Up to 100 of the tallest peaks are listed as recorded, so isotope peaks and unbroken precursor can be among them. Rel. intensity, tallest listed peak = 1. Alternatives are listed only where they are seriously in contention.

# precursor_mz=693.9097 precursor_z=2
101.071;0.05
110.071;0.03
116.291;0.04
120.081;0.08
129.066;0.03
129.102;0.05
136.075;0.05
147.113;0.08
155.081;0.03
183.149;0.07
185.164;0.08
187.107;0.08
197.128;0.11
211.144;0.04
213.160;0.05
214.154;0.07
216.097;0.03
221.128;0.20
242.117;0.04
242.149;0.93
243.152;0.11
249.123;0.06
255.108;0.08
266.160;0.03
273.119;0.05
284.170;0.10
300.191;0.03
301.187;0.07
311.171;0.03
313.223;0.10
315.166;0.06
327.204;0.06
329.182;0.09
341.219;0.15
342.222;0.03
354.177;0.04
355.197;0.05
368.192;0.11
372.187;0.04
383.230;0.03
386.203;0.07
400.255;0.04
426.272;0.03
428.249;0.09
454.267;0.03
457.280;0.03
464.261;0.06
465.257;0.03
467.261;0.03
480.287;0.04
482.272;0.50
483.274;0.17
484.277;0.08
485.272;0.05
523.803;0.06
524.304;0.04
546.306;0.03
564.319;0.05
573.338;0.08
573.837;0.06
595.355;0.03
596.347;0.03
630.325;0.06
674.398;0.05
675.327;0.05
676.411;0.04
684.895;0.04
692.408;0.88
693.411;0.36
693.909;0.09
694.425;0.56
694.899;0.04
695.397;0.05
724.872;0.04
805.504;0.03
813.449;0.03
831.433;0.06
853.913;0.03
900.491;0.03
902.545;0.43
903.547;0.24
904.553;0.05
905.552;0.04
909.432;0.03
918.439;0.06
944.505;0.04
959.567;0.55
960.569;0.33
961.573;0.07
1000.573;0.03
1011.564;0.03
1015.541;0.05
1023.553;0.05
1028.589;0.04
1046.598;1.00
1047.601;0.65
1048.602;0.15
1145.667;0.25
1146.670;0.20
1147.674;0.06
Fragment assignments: 147.113 y1 +K, 284.170 y2 +H, 482.272 y4 +PT, 595.355 y5 +L, 902.545 y8 +PIP, 959.567 y9 +G, 480.287 y9++, 1046.598 y10 +S, 523.803 y10++, 1145.667 y11 +V, 573.338 y11++, 129.066 b2 +GA, 242.149 b3 +I, 341.219 b4 +V, 428.249 b5 +S, 485.272 b6 +G, 129.102 y1-H2O, 266.160 y2-H2O, 368.192 y3-NH3, 464.261 y4-H2O, 674.398 y6-H2O, 1028.589 y10-H2O, 467.261 b6-H2O, 564.319 b7-H2O, 101.071 a2, 214.154 a3, 313.223 a4, 400.255 a5, 457.280 a6, 693.909 parent++, 155.081 internal-GP, 183.149 internal-PI-CO, 185.164 internal-IV-CO, 187.107 internal-VS, 211.144 internal-PI, 213.160 internal-IV, 300.191 internal-IVS, 355.197 internal-SGPI, 546.306 internal-PLPTH, 110.071 imm H, 243.152 b3 iso1, 342.222 b4 iso1, 483.274 y4 iso1, 484.277 y4 iso2, 524.304 y10++ iso1, 573.837 y11++ iso1, 903.547 y8 iso1, 904.553 y8 iso2, 905.552 y8 iso3, 960.569 y9 iso1, 961.573 y9 iso2, 1047.601 y10 iso1, 1048.602 y10 iso2, 1146.670 y11 iso1, 1147.674 y11 iso2
Putative peptide: GAIVSGPIPLPTHK 99%
Elemental formula: C64H107N17O17
Mass error: +1.3 ppm
Share of listed intensity explained: 67%
Bonds covered: 9 of 13

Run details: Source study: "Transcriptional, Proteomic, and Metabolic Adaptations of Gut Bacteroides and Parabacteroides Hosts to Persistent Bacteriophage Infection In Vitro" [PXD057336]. Enzymatic digestion was performed using trypsin. Measured on Orbitrap Exploris 480 (HCD).